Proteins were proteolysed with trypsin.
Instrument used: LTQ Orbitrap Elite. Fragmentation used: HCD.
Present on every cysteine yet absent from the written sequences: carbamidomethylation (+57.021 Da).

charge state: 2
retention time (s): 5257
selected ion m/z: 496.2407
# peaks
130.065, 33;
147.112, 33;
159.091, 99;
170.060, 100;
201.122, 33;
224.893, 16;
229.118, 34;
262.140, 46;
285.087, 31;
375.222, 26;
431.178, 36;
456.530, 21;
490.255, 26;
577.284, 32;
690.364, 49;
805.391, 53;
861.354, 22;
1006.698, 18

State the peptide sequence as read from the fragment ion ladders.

Precursor m/z 496.2407 at 2+ works out to 990.467 Da neutral mass.

y ladder (C-terminus first), start = water + proton (19.018):
y1 147.112: +128.094 = K
y2 262.140: +115.028 = D
y3 375.222: +113.082 = L/I
y5 577.284: +202.062 = possibly A + M, or D + S
y6 690.364: +113.080 = L/I
y7 805.391: +115.027 = D
From the last y ion to the intact peptide (MH+): 186.08 = W

What the steps support is WDL[gap 202.062]LDK; they leave the rest open. I and L are not distinguished.

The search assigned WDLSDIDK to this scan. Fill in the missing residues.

202.062 = SD (calculated 202.059)
Total: 990.466 Da calculated, 990.467 Da from the precursor.

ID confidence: 0.99
Fragment ions:
- y1, 147.112
- Imm-W, 159.091
- int(LS), 201.122
- int(DL), 229.118
- y2, 262.140
- y3, 375.222
- int(DLSD), 431.178
- y5, 577.284
- y6, 690.364
- y7, 805.391